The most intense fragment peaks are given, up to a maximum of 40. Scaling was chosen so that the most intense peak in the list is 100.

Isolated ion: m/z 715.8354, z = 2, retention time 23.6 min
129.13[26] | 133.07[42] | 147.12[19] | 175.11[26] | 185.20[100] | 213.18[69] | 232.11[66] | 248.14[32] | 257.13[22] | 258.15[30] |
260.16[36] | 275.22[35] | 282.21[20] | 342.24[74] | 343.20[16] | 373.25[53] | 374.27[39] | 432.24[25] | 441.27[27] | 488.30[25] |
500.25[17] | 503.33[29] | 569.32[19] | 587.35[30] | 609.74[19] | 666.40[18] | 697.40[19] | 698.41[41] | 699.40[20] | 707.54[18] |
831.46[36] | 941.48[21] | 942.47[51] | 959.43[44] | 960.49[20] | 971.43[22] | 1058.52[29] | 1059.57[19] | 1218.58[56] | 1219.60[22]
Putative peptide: LVC[Carbamidomethyl]VQDESHDTK
Match probability: 0.99
Mods: carbamidomethylation on C3 | Molecular formula: C58H95N17O23S | Calculated mass: 1429.6507 Da | Explained intensity: 57% | Bond coverage: 8 of 11 | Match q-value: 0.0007 | Protein: cytochrome-b5 reductase (Tb07.13M20.760, Q57Y80) | Organism: Trypanosoma brucei
Fragment matches:
185.20 → a2
213.18 → b2
1218.58 → y10
373.25 → b3
942.47 → y8-NH3
959.43 → y8
698.41 → b6-NH3
831.46 → y7
248.14 → y2
587.35 → y5
1058.52 → y9
129.13 → y1-H2O
1219.60 → y10 isotope
941.48 → y8-H2O
960.49 → y8 isotope
699.40 → b6-NH3 isotope
147.12 → y1
569.32 → y5-H2O
1059.57 → y9 isotope
697.40 → b6-H2O
609.74 → y10++
500.25 → y4

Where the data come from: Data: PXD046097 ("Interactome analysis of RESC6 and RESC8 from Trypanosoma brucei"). Biological source: Trypanosoma brucei. Digestion: trypsin. Data were collected with HCD fragmentation on Orbitrap Fusion Lumos. Fragments were measured at unit resolution, so match them within 0.5 m/z.